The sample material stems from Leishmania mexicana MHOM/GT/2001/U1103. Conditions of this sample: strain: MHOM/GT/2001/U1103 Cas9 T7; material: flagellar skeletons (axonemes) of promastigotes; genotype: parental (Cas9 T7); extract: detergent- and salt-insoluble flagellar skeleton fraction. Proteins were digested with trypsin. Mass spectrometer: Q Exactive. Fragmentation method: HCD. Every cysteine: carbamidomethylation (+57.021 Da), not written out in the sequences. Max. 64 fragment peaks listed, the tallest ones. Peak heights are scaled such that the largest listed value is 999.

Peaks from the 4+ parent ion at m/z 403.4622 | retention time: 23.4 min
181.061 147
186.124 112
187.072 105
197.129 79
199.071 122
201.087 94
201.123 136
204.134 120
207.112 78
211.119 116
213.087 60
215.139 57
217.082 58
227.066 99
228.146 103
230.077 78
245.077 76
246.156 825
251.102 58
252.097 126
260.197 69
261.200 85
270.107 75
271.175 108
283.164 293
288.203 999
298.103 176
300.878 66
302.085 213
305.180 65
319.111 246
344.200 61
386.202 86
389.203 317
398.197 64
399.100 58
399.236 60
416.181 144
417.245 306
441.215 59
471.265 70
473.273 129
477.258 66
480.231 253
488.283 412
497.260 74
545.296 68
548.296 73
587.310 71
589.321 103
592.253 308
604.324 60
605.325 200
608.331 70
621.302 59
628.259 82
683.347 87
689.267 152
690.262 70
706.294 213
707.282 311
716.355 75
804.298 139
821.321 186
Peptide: ARHDKTGDELAELR
Confidence: 99%
Mods: none
Precursor error: +1.5 ppm
Intensity explained: 27%
Neutral mass: 1609.820 Da
Residues whose order the peaks leave open: A1-R2, H3-D4, T6-D8, E9-L10, L13-R14
Fragment annotation:
- 288.203: y2
- 417.245: y3
- 488.283: y4
- 228.146: b2
- 480.231: b4
- 608.331: b5
- 441.215: b8++
- 271.175: y2-NH3
- 399.236: y3-H2O
- 683.347: y12-H2O++
- 211.119: b2-NH3